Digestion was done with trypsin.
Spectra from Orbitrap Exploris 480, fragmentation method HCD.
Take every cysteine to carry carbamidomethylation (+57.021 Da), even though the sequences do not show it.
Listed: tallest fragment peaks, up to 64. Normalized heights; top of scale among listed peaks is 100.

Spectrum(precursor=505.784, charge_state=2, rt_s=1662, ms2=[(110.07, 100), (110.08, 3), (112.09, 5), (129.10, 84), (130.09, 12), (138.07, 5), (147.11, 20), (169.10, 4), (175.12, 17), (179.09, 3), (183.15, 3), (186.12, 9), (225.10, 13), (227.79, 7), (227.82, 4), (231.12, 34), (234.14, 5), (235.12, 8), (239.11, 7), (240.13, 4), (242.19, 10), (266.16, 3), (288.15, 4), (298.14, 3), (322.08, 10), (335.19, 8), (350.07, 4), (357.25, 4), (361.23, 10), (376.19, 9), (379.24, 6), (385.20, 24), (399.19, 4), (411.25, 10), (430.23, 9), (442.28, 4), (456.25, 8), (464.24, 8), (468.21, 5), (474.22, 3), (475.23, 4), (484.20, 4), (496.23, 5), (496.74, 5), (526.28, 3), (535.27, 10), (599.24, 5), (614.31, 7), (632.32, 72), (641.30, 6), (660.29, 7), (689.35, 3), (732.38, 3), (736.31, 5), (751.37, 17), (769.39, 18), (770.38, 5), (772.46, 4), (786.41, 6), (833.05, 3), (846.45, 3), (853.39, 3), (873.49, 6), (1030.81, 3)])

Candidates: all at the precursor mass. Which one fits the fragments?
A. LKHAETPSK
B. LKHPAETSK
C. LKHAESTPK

The answer is LKHPAETSK, option B. The matched b and y ions number 7 for A, 10 for B and 6 for C.

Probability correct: 99%
What each peak is: 147.11 (y1), 234.14 (y2), 335.19 (y3), 464.24 (y4), 535.27 (y5), 632.32 (y6), 769.39 (y7), 385.20 (y7^2), 242.19 (b2), 379.24 (b3), 129.10 (y1-H2O), 130.09 (y1-NH3), 614.31 (y6-H2O), 751.37 (y7-H2O), 376.19 (y7-H2O^2), 361.23 (b3-H2O), 846.45 (b8-H2O), 169.10 (internal PA), 235.12 (internal HP), 266.16 (internal KH), 298.14 (internal PAE), 399.19 (internal PAET), 110.07 (immonium H)